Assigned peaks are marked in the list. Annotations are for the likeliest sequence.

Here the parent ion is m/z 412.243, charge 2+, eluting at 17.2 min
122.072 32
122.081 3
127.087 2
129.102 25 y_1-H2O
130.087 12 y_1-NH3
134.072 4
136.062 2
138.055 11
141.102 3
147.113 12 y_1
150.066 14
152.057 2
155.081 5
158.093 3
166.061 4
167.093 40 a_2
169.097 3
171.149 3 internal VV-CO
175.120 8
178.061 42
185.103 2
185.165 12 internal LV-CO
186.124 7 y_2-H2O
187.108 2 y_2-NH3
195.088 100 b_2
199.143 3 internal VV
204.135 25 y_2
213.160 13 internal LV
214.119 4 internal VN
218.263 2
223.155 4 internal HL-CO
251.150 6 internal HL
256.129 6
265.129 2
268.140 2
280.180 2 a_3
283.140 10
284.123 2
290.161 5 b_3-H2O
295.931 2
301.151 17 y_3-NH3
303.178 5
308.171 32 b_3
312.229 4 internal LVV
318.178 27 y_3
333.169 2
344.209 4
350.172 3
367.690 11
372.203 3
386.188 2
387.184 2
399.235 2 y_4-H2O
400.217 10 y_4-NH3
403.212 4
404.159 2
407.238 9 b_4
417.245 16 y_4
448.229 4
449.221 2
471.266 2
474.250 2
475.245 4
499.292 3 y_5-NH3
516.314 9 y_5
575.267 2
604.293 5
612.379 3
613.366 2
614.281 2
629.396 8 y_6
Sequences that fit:
  GHLVVNGK: 99%
Molecular formula: C36H62N12O10
Explained intensity: 64%
Backbone bonds with an ion: 6 of 7
Neutral mass: 822.471 Da
Residues whose order the peaks leave open: G1-H2

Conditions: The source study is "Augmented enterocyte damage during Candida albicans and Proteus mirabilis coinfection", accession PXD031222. Organisms in this study: Candida albicans and Proteus mirabilis HI4320. Sample details: strain: HI4320; medium: KBM cell culture medium; treatment: none (unconditioned medium); time: 5 h. Enzymatic digestion was performed using trypsin. Acquired on Q Exactive HF.